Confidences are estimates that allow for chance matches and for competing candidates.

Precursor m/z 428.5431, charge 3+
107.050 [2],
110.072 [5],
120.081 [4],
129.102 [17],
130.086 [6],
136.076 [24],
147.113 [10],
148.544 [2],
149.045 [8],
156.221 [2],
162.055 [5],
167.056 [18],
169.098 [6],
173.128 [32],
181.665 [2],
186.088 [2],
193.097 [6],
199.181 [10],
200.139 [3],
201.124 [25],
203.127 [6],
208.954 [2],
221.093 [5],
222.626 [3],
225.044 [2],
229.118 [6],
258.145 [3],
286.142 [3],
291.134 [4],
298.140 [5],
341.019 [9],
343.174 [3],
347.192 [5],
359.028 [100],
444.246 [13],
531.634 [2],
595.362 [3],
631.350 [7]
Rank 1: DLGYEYVPAEK (99%)
Mods: none | Molecular formula: C59H86N12O20 | Error: -0.5 ppm | Share of listed intensity explained: 32% | Measured neutral mass: 1282.607 Da | Stretches of unproven order: D1-L2, Y4-V7, A9-E10
Ions assigned: y1+ (147.113) | y3+ (347.192) | y4+ (444.246) | y4++ (222.626) | b2+ (229.118) | b3+ (286.142) | y1-H2O+ (129.102) | y1-NH3+ (130.086) | a2+ (201.124) | a3+ (258.145) | internal PAE (298.140) | Imm-Y (136.076)

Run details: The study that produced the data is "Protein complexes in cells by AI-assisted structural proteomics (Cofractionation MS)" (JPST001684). This one is from Bacillus subtilis subsp. subtilis str. 168. Conditions of this sample: strain: 168. The digestion used trypsin. Data acquired on Q Exactive.